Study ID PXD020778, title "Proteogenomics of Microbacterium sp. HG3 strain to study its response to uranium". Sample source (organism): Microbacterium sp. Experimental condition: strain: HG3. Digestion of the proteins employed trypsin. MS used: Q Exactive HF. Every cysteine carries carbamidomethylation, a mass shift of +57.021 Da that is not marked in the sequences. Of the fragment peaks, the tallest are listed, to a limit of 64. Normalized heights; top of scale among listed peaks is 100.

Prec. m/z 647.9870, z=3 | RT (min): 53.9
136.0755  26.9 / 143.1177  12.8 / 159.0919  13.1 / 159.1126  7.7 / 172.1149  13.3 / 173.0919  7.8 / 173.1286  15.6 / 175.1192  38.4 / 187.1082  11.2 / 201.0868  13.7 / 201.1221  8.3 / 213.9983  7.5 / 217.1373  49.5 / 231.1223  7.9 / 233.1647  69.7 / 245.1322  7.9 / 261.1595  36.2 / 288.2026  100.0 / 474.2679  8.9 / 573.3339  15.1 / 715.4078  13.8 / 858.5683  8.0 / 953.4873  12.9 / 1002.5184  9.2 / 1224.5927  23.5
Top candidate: MIDKHWESAEAAVADIR
Estimated confidence: 0.90
Modifications: none
Monoisotopic mass: 1940.9414 Da
Error: -1.2 ppm
Matched intensity: 51%
Backbone bonds with an ion: 7 of 16
Measured neutral mass: 1940.939 Da
Marked peaks: 175.12 y1, 288.20 y2, 474.27 y4, 573.33 y5, 715.41 y7, 1002.52 y10, 245.13 b2, 217.14 a2, 173.09 internal AE-CO, 201.09 internal AE, 159.09 Imm-W